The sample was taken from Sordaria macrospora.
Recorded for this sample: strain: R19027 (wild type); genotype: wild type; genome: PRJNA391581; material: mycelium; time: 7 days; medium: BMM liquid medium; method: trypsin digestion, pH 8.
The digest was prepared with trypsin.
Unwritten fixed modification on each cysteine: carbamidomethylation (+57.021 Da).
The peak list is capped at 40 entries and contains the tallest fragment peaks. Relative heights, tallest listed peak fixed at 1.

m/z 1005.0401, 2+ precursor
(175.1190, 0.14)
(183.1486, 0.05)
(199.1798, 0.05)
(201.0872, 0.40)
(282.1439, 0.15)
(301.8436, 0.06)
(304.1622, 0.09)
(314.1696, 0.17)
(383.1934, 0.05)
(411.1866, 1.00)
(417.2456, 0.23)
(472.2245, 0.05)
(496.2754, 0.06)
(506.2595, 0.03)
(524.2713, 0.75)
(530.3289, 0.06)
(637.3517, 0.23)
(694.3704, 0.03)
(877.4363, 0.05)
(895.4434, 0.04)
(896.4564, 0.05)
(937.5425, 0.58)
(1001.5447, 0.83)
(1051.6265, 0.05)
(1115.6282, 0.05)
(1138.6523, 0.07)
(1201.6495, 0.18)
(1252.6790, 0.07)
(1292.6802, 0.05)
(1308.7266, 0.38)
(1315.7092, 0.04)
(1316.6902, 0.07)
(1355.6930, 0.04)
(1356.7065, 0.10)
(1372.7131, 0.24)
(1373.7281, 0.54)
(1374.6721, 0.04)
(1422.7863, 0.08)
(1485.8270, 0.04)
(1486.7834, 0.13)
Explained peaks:
175.12,y1 +R
304.16,y2 +E
417.25,y3 +L
530.33,y4 +I
1001.54,y8
1201.65,y10 +SL
1315.71,y11 +N
1372.71,y12 +G
1485.83,y13 +I
282.14,b3 +(pyro)-QVA
411.19,b4 +E
524.27,b5 +L
637.35,b6 +I
694.37,b7 +G
895.44,b9 +NS
937.54,y8-CH4SO
1308.73,y12-CH4SO
1355.69,y12-NH3
506.26,b5-H2O
877.44,b9-H2O
1316.69,b13-CH4SO
383.19,a4
496.28,a5
201.09,int(AE)
314.17,int(AEL)
472.22,int(PQM(ox)V)
Best hit: (pyro)-QVAELIGNSLPQM(ox)VILER [near certain, 99%]
Modified residues: cyclisation to pyroglutamate on the N-terminus and oxidation on M13
Chemical formula: C88H149N23O28S
Theoretical neutral mass: 2008.0663 Da
Error: -0.3 ppm
Cleavages seen: 12 of 17
Residues whose order the peaks leave open: Q1-A3, P11-V14